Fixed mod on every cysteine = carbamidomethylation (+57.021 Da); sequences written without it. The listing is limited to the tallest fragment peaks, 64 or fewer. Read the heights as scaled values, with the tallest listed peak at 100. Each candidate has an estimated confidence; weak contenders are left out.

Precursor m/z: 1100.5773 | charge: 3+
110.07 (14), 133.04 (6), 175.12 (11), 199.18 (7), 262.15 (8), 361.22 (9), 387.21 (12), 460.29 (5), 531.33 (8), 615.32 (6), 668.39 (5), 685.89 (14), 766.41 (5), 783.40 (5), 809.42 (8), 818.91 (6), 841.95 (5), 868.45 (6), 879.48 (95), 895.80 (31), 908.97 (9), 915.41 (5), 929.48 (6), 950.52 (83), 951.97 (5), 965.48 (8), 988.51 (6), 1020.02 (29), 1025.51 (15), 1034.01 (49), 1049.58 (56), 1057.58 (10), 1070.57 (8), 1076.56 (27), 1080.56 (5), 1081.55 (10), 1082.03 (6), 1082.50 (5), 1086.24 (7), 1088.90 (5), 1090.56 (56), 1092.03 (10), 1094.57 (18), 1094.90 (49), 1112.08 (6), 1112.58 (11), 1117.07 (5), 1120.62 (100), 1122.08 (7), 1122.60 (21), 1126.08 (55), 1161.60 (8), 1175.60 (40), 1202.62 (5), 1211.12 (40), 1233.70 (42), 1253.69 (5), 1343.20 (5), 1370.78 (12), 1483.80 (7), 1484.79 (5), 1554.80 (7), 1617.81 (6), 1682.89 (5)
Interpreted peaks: 175.12 y1+; 262.15 y2+; 361.22 y3+; 460.29 y4+; 531.33 y5+; 668.39 y6+; 879.48 y8+; 950.52 y9+; 1049.58 y10+; 1120.62 y11+; 1233.70 y12+; 1370.78 y13+; 685.89 y13++; 1617.81 y15+; 809.42 y15++; 908.97 y17++; 1122.08 y21++; 1343.20 y25++; 387.21 b3+; 615.32 b5+; 929.48 b8+; 1057.58 b9+; 1253.69 b11+; 1483.80 b13+; 1682.89 b15+; 841.95 b15++; 965.48 b17++; 1034.01 b18++; 1090.56 b19++; 1126.08 b20++; 1175.60 b21++; 1211.12 b22++; 1025.51 b18-NH3++; 1081.55 b19-H2O++; 1082.03 b19-NH3++; 1117.07 b20-H2O++; 1202.62 b22-NH3++; 1554.80 b29-NH3++; 199.18 a2+; 1094.57 parent-H2O+++; 1094.90 parent-NH3+++; 110.07 imm H; 133.04 imm C(cam)
Best candidate: LLCLDGTRKPVTEAQSCHLAVAPNHAVVSR
How sure: 99%
Theoretical neutral mass: 3298.7027 Da
Intensity explained: 81%
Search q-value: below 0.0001
Neutral mass: 3298.710 Da
Order not fixed by the main ion series: L1-C3, L4-D5, G6-R8, P10-V11, T12-E13, A14-Q15, S16-C17, P23-N24

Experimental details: The enzyme used for digestion was trypsin. Note that the instrument was Orbitrap Exploris 480.